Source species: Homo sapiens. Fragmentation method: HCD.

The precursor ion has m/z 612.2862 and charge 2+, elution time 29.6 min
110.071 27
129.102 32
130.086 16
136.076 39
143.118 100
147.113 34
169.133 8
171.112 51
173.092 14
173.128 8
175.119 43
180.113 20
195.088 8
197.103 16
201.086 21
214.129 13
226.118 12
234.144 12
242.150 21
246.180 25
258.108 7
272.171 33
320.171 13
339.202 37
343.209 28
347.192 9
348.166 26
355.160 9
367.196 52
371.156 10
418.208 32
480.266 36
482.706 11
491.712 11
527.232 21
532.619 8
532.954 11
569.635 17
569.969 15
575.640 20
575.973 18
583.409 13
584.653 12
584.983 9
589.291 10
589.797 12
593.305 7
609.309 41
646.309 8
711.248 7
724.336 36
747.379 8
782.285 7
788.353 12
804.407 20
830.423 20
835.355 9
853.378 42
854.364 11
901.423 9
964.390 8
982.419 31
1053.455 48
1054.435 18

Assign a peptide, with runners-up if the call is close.
GLAEEDEHAPR
Assignment confidence: 0.99

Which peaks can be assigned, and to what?
  110.071 imm(H)
  143.118 a2
  171.112 b2
  173.092 internal AE-CO
  175.119 y1
  201.086 internal AE
  242.150 b3
  272.171 y2
  343.209 y3
  480.266 y4
  482.706 y8-H2O²⁺
  491.712 y8²⁺
  527.232 y9²⁺
  609.309 y5
  724.336 y6
  853.378 y7
  982.419 y8
  1053.455 y9

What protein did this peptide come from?
DNA-binding protein RFX5 (RFX5, P48382), residues 250 to 260.